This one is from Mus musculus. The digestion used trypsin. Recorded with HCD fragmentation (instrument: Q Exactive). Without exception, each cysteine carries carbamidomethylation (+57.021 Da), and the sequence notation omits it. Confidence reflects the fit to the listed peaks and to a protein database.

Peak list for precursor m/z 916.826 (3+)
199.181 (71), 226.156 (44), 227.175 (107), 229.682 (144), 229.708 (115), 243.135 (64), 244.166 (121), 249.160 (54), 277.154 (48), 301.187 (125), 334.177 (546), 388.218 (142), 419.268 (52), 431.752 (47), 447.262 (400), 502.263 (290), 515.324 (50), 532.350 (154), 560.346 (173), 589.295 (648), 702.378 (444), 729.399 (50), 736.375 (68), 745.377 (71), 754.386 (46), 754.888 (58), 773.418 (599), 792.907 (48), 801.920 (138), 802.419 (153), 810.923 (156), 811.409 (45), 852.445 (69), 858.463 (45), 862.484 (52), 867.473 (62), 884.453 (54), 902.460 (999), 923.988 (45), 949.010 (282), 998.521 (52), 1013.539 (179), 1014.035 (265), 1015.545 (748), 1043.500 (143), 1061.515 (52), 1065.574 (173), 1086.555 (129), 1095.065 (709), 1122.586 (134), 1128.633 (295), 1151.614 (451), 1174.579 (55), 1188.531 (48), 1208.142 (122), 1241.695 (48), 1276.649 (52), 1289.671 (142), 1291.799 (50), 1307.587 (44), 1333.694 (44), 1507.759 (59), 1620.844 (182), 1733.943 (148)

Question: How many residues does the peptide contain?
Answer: It has 27 residues.

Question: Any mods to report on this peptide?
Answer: Nope.

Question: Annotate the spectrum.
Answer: {"y9": 902.460, "y10": 1015.545, "y22^2": 1095.065, "y6": 589.295, "y8": 773.418, "b3": 334.177, "y23^2": 1151.614, "y7": 702.378, "b4": 447.262, "y11": 1128.633, "y5": 502.263, "y20^2": 949.010, "y21^2 13C": 1014.035, "b16": 1620.844, "y21^2": 1013.539, "b5": 560.346, "b9": 1065.574, "b16^2": 810.923, "a5": 532.350, "b16-17^2": 802.419, "b17": 1733.943, "y25^2": 1289.671, "y4": 388.218, "b16-18^2": 801.920, "b10": 1122.586, "y22-17^2": 1086.555, "y3": 301.187, "y24^2": 1208.142, "y2": 244.166, "internal LL": 227.175, "internal LL-28": 199.181, "b15-18^2": 745.377, "b7": 852.445, "internal IE": 243.135, "b17^2": 867.473, "b15": 1507.759, "b15^2 13C": 754.888, "internal IY-28": 249.160, "y9-18": 884.453, "y10-17": 998.521, "a4": 419.268, "internal IY": 277.154, "b15^2": 754.386, "b17-18^2": 858.463, "b13": 1333.694, "y2-18": 226.156}

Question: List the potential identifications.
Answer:
1) GIYLLYEGRGPGGSSLLIEALSNSGPK [99%]

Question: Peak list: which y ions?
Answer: y2, y3, y4, y5, y6, y7, y8, y9, y10, y11, y20, y21, y22, y23, y24 and y25.

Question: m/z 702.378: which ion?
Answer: m/z 702.378 is due to y7, that is, the last 7 residues (LSNSGPK), charge 1+.

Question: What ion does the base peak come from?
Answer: m/z 902.460 represents y9, namely the last 9 residues (EALSNSGPK), charge 1+.

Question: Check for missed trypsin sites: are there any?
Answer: The peptide has 1, after R9.